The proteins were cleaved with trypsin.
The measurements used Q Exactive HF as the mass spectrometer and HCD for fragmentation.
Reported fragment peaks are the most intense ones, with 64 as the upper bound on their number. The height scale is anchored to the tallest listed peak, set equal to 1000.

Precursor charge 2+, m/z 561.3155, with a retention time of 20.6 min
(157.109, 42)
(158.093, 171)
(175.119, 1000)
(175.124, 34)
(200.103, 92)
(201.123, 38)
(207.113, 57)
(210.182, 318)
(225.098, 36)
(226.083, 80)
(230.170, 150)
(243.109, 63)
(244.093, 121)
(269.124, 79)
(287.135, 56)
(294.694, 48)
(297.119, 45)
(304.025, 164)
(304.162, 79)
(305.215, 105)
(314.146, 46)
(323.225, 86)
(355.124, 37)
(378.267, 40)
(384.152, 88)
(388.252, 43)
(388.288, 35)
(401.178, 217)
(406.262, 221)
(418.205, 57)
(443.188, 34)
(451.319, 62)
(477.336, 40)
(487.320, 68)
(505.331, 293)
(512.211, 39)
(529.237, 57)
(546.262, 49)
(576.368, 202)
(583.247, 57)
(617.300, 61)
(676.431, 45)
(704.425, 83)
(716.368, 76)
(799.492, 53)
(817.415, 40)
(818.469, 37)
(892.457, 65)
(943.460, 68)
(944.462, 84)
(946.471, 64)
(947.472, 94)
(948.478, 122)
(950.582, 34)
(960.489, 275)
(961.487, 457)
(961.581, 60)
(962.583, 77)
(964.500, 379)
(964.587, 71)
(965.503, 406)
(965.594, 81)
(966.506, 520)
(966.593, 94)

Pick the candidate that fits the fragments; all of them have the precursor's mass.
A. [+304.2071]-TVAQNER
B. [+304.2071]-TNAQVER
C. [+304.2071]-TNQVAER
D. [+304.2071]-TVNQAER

Option: A; peptide: [+304.2071]-TVAQNER. The counts of b and y ions that match are 11 for A, 5 for B, 5 for C and 7 for D.

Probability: 0.99
Fragment matches: {"175.119": "y1", "505.331": "b2", "406.262": "b1", "401.178": "y3-17", "576.368": "b3", "158.093": "y1-17", "305.215": "intact tag", "704.425": "b4", "304.162": "y2", "716.368": "y6", "487.320": "b2-18", "617.300": "y5", "529.237": "y4-17", "418.205": "y3", "287.135": "y2-17", "546.262": "y4", "314.146": "internal AQN", "676.431": "a4", "157.109": "y1-18", "477.336": "a2", "378.267": "a1", "818.469": "b5", "443.188": "internal AQNE"}